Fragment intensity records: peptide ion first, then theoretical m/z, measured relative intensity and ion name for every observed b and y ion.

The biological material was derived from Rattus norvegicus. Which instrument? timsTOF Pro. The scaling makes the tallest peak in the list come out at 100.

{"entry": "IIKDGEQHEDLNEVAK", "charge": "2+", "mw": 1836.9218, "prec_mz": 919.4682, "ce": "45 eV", "peak_mz": [470.297, 560.304, 656.361, 673.388, 784.420, 917.457, 921.479, 1054.516, 1483.666, 1611.761], "int": [75, 52, 100, 66, 65, 18, 75, 11, 11, 58], "assignment": ["b4", "y5", "b6", "y6", "b7", "y8", "b8", "y9", "y13", "y14"]}

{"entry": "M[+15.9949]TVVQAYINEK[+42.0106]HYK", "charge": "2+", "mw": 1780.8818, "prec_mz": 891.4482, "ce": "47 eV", "peak_mz": [249.090, 310.176, 348.159, 447.227, 447.235, 575.286, 617.341, 646.323, 746.383, 809.386, 860.426, 922.470, 973.510, 1136.573, 1207.611, 1335.661, 1335.669, 1434.738], "int": [55, 39, 100, 35, 77, 59, 29, 6, 17, 13, 17, 35, 28, 38, 34, 49, 13, 23], "assignment": ["b2", "y2", "b3", "b4", "y3", "b5", "y4", "b6", "y5", "b7", "y6", "b8", "y7", "y8", "y9", "b11", "y10", "y11"]}

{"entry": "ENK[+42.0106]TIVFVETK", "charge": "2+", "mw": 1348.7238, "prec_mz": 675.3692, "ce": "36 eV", "peak_mz": [248.160, 377.203, 414.198, 476.271, 515.246, 623.340, 628.330, 722.408, 727.398, 835.492, 936.540, 1106.646], "int": [79, 43, 61, 65, 88, 75, 59, 100, 46, 95, 53, 29], "assignment": ["y2", "y3", "b3", "y4", "b4", "y5", "b5", "y6", "b6", "y7", "y8", "y9"]}